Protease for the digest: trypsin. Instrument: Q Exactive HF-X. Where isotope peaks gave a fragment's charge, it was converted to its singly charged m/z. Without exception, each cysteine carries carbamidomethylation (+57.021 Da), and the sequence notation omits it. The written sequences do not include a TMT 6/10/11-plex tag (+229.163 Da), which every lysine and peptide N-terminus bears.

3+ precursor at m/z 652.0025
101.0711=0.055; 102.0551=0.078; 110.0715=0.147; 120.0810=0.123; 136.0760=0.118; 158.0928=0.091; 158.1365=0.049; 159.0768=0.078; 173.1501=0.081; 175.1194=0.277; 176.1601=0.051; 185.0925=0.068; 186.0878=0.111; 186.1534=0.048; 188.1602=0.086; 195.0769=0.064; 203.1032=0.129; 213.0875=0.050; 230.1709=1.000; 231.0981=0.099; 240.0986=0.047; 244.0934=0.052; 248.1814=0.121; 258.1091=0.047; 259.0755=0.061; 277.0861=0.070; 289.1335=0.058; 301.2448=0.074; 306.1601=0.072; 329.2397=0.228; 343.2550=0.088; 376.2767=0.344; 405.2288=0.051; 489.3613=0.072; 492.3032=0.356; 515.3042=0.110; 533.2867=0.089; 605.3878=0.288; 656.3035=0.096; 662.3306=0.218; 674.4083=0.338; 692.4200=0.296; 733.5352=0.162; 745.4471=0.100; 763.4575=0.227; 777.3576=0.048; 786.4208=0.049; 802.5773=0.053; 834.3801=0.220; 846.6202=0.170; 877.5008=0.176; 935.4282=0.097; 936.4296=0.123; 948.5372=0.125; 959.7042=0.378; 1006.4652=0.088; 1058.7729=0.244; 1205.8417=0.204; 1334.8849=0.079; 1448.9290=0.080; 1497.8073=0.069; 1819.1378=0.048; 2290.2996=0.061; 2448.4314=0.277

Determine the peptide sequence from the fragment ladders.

The precursor at m/z 652.0025 with charge 3+ has a neutral mass of 1952.986 Da.

y ladder from the C-terminus, baseline water + proton = 19.018:
y1 175.1194: +156.1016 = R
y2 306.1601: +131.0407 = M
y3 405.2288: +99.0687 = V
y4 533.2867: +128.0579 = Q
y5 662.3306: +129.0439 = E
y6 777.3576: +115.0270 = D
y7 834.3801: +57.0225 = G
y8 935.4282: +101.0481 = T
y9 1006.4652: +71.0370 = A
Taking the last y ion from MH+ leaves 947.53 = an open gap

b series from the N-terminal end, starting value H+ (1.007):
b1 329.2397: +328.2324 = V with the terminal +229.16
b2 492.3032: +163.0635 = Y
b3 605.3878: +113.0846 = L/I
b4 692.4200: +87.0322 = S
b5 763.4575: +71.0375 = A
b6 877.5008: +114.0433 = N
b7 948.5372: +71.0364 = A

Spectrum assigned to VYISANAATGDEQVMR (calc. 1952.983 Da). These steps cannot tell L from I.

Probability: 99%
Annotation: 101.0711 -> imm(Q), 102.0551 -> imm(E), 136.0760 -> imm(Y), 158.0928 -> y1-NH3, 159.0768 -> internal SA, 175.1194 -> y1, 186.0878 -> internal AN, 230.1709 -> whole tag, 240.0986 -> internal EQ-H2O, 258.1091 -> internal EQ, 289.1335 -> y2-NH3, 301.2448 -> a1, 306.1601 -> y2, 329.2397 -> b1, 405.2288 -> y3, 492.3032 -> b2, 533.2867 -> y4, 605.3878 -> b3, 662.3306 -> y5, 674.4083 -> b4-H2O, 692.4200 -> b4, 745.4471 -> b5-H2O, 763.4575 -> b5, 777.3576 -> y6, 834.3801 -> y7, 877.5008 -> b6, 935.4282 -> y8, 948.5372 -> b7, 1006.4652 -> y9